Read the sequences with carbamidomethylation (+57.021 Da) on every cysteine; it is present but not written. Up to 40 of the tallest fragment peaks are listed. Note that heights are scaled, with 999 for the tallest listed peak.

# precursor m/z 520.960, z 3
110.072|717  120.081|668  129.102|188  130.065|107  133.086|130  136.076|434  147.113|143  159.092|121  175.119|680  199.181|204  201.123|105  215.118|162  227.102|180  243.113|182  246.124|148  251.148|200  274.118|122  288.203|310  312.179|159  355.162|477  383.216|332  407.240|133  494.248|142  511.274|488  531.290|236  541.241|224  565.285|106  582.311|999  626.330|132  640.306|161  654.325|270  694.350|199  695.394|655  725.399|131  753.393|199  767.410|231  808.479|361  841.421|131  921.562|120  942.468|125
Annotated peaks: 175.119 -> y1 +R | 312.179 -> y2 +H | 383.216 -> y3 +A | 511.274 -> y4 +Q | 582.311 -> y5 +A | 695.394 -> y6 +L | 808.479 -> y7 +L | 921.562 -> y8 +L | 640.306 -> b5 | 753.393 -> b6 +L | 494.248 -> y4-NH3 | 565.285 -> y5-NH3 | 725.399 -> a6 | 227.102 -> PE internal | 355.162 -> PEQ internal | 541.241 -> PEQW internal | 654.325 -> PEQWL internal | 767.410 -> PEQWLL internal | 110.072 -> immonium H | 159.092 -> immonium W
Rank 1: VPEQWLLLAQAHR (0.99)
Backbone bonds with an ion: 8 of 12
Source protein: Nuclear pore complex protein Nup98-Nup96 (LOC118280944, A0A9R0F2A6)
Measured neutral mass: 1559.858 Da
Residues whose order the peaks leave open: V1-W5

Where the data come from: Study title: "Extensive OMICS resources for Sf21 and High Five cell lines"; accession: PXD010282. Species in the dataset: Spodoptera frugiperda and Trichoplusia ni. The sample: strain: Sf21; material: cells; extract: tryptic peptides, high pH reversed-phase prefractionated; method: MaxQuant Andromeda peak list, HCD FTMS. enzyme=trypsin. Charge deconvolution was applied to those fragments whose charge was readable.